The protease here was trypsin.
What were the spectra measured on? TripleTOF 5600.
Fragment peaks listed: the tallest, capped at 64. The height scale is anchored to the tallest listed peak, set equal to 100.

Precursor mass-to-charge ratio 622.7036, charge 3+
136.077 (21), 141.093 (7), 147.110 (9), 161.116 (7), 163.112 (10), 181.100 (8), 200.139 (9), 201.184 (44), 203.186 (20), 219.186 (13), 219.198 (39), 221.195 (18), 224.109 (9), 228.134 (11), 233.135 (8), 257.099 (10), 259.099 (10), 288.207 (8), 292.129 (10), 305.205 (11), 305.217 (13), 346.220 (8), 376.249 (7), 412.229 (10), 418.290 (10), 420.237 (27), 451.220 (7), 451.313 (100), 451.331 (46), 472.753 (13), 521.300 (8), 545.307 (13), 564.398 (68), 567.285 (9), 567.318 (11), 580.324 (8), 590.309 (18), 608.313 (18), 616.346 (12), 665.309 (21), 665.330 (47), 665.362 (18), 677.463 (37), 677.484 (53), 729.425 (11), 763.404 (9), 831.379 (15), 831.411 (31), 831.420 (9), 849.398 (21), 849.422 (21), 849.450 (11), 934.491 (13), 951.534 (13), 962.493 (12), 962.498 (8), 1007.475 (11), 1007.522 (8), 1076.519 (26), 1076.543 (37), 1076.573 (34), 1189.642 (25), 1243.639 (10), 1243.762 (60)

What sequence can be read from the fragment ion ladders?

Precursor m/z 622.7036 at 3+ works out to 1865.089 Da neutral mass.

The y series is read from the C-terminus and starts from water plus a proton (19.018):
y1 451.313: +432.295 = K(+304.21)
y2 564.398: +113.085 = L/I
y3 677.484: +113.086 = L/I
Last y -> MH+ (whole peptide): 1188.61 = an unresolved gap

The b ladder begins at 1.007 (a proton) and is read from the N-terminus:
b1 420.237: +419.230 = D with the terminal +304.21
b3 608.313: +188.076 = maybe G + M, or S + T; order not shown
b4 665.330: +57.017 = G
b6 849.422: +184.092 = maybe P + S; order not shown
b7 962.498: +113.076 = L/I
b8 1076.543: +114.045 = N
b9 1189.642: +113.099 = L/I
From the last b ion up to MH+ less water: 658.44 = an unresolved gap

Reading, N- to C-terminus: [+304.2054]-D[188.076 Da]G[184.092 Da]LNLLLK[+304.2054] (unresolved stretches are given as masses). L = Leu or Ile.

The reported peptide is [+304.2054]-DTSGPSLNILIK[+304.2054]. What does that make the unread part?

188.076 = TS (calculated 188.080)
184.092 = PS (calculated 184.085)
Its calculated mass is 1865.108 Da, and the precursor gives 1865.089.

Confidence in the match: near certain
Interpreted peaks:
b1: 420.237
y1: 451.313
y2: 564.398
a3: 580.324
b3-H2O: 590.309
b3: 608.313
b4: 665.330
y3: 677.484
b6-H2O: 831.411
b6: 849.422
b7: 962.498
b8: 1076.543
b9: 1189.642